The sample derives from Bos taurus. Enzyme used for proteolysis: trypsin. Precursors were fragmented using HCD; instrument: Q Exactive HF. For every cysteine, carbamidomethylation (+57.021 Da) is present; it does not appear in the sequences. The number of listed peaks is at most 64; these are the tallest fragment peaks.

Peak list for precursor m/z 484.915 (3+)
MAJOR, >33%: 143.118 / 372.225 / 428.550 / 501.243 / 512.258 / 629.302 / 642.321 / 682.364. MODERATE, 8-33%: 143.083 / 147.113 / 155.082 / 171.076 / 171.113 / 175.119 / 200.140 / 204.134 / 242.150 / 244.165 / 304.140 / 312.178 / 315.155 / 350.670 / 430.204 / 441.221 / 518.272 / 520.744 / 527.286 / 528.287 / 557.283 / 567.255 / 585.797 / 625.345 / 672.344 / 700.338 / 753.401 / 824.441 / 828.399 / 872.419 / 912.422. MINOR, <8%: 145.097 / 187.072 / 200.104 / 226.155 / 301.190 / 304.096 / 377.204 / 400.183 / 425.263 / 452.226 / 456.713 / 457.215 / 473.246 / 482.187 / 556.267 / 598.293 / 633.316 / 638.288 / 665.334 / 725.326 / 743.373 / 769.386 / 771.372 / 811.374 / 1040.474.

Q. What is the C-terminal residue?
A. Residue: arginine (R).

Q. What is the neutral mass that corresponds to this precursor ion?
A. 1451.723 Da, calculated as (m/z − 1.00728) × 3.

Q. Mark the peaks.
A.
175.119,y1 +R
312.178,y2 +H
441.221,y3 +E
512.258,y4 +A
625.345,y5 +L
682.364,y6 +G
753.401,y7 +A
377.204,y7^2+
824.441,y8 +A
430.204,b4
501.243,b5 +A
629.302,b6 +Q
315.155,b6^2+
700.338,b7 +A
350.670,b7^2+
771.372,b8 +A
828.399,b9 +G
665.334,y6-NH3
811.374,b9-NH3
473.246,a5
672.344,a7
143.083,int AA
143.118,int GL-CO
171.113,int GL
187.072,int EG
200.104,int AQ
242.150,int AGL

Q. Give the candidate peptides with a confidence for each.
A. RSEGAQAAGLAEHR, probability 0.99

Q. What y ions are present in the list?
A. y1, y2, y3, y4, y5, y6, y7 and y8.

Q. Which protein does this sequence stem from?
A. Paternally-expressed gene 3 protein (PEG3, Q6H236), residues 503 to 516.